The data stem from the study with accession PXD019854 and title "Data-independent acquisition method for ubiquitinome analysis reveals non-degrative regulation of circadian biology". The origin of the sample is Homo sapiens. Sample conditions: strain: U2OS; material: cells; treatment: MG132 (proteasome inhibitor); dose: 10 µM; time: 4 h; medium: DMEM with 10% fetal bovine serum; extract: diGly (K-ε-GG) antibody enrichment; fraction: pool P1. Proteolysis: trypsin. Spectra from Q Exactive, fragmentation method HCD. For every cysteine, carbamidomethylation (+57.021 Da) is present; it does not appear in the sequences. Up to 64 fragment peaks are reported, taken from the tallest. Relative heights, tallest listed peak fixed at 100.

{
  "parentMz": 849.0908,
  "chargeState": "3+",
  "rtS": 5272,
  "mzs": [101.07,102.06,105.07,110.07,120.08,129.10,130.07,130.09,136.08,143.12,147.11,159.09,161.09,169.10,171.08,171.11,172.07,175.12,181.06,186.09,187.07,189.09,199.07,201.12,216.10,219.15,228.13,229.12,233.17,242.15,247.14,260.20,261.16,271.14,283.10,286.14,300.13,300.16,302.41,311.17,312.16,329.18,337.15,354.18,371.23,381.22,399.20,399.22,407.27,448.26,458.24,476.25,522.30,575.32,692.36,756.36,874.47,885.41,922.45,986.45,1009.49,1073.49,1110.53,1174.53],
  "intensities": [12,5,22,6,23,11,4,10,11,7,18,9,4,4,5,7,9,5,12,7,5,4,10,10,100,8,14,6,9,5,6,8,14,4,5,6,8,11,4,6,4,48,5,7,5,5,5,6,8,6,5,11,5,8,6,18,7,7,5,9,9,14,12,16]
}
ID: SQLFVEGLVQGNVTSTESM[Oxidation]DFLK 99%
PTMs: oxidation on M19
Precursor mass error: +3.5 ppm
Intensity explained: 84%
Source protein: Nardilysin (NRDC, O43847)
Location: 853-875
Protein's organism: Homo sapiens
Order not shown by the fragments: S1-Q2, E6-L8, V9-V13, S18-M19
Interpreted peaks: 147.11 y1+ | 260.20 y2+ | 407.27 y3+ | 522.30 y4+ | 756.36 y6+ | 885.41 y7+ | 986.45 y8+ | 1073.49 y9+ | 1174.53 y10+ | 216.10 b2+ | 329.18 b3+ | 476.25 b4+ | 575.32 b5+ | 874.47 b8+ | 129.10 y1-H2O+ | 130.09 y1-NH3+ | 692.36 y6-CH4SO+ | 922.45 y8-CH4SO+ | 1009.49 y9-CH4SO+ | 1110.53 y10-CH4SO+ | 199.07 b2-NH3+ | 311.17 b3-H2O+ | 312.16 b3-NH3+ | 458.24 b4-H2O+ | 448.26 a4+ | 143.12 int GL-CO | 161.09 int TS-CO | 171.08 int TS-H2O | 171.11 int GL | 172.07 int GN | 186.09 int QG | 187.07 int EG | 189.09 int TS | 201.12 int VT | 219.15 int FV-CO | 228.13 int VQ | 229.12 int VE | 233.17 int LF-CO | 242.15 int QL | 247.14 int FV | 261.16 int LF | 271.14 int GNV | 286.14 int VEG | 300.13 int QGN | 300.16 int EGL | 399.20 int VQGN | 399.22 int VEGL | 101.07 imm. Q | 102.06 imm. E | 120.08 imm. F